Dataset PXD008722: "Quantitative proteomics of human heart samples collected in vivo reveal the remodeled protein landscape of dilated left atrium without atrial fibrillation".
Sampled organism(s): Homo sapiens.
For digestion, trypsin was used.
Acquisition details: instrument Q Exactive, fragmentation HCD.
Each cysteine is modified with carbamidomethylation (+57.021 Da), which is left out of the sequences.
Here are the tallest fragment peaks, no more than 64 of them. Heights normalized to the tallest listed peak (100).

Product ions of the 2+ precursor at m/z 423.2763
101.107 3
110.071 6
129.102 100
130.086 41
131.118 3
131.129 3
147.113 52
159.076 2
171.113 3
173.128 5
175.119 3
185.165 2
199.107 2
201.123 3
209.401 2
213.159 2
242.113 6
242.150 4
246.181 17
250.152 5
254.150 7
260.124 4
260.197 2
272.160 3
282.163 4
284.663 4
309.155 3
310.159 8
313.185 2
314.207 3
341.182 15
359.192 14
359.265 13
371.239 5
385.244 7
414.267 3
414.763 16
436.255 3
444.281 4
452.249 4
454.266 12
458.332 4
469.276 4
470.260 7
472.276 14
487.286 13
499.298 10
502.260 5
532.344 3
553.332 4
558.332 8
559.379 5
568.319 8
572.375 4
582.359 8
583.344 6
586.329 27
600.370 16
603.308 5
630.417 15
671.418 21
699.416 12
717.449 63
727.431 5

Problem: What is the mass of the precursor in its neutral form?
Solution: The calculation (m/z − 1.00728) × 2 returns 844.538 Da.

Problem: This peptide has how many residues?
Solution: Residues: 8.

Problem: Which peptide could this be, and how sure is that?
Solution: KSATVLVK, probability 99%

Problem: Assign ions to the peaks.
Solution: 101.107 is a1, 129.102 is y1-H2O, 130.086 is y1-NH3, 147.113 is y1, 159.076 is internal SA, 173.128 is internal TV-CO, 185.165 is internal VL-CO, 199.107 is b2-NH3, 201.123 is internal TV, 213.159 is internal VL, 242.113 is internal SAT-H2O, 246.181 is y2, 254.150 is internal ATV-H2O, 260.124 is internal SAT, 272.160 is internal ATV, 314.207 is internal TVL, 359.192 is internal SATV, 359.265 is y3, 385.244 is internal ATVL, 414.267 is parent-H2O 2+, 414.763 is parent-NH3 2+, 458.332 is y4, 469.276 is b5-H2O, 470.260 is b5-NH3, 487.286 is b5, 559.379 is y5, 572.375 is a6, 582.359 is b6-H2O, 583.344 is b6-NH3, 600.370 is b6, 630.417 is y6, 717.449 is y7